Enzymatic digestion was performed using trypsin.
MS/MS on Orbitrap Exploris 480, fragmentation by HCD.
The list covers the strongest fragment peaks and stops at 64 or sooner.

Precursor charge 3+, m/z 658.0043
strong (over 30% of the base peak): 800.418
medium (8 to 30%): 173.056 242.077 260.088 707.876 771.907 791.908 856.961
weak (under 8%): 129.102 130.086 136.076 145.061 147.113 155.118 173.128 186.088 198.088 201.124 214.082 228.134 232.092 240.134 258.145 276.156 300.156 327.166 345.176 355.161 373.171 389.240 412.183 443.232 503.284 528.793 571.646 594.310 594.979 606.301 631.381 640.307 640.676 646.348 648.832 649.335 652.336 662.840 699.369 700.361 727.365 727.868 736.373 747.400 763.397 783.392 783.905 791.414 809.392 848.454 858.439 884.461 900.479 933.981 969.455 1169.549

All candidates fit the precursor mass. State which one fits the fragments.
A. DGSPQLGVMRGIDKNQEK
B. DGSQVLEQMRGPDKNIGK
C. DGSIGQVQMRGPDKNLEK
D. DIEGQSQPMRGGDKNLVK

C; DGSIGQVQMRGPDKNLEK.

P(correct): 99%
Fragment matches:
147.11	y1
276.16	y2
389.24	y3
503.28	y4
631.38	y5
900.48	y8
528.79	y9 2+
594.31	y10 2+
707.88	y12 2+
771.91	y13 2+
800.42	y14 2+
856.96	y15 2+
571.65	y15 3+
173.06	b2
260.09	b3
373.17	b4
129.10	y1-H2O
130.09	y1-NH3
258.15	y2-H2O
649.34	y11-H2O 2+
699.37	y12-NH3 2+
763.40	y13-NH3 2+
791.41	y14-H2O 2+
791.91	y14-NH3 2+
848.45	y15-NH3 2+
242.08	b3-H2O
355.16	b4-H2O
412.18	b5-H2O
145.06	a2
232.09	a3
345.18	a4
173.13	internal SI-CO
186.09	internal GQ
201.12	internal SI
228.13	internal QV
Further peaks fit a co-eluting peptide: LADMHTSIEAAR (2+), giving b3 300.16, y6 646.35, y7 747.40, y8 884.46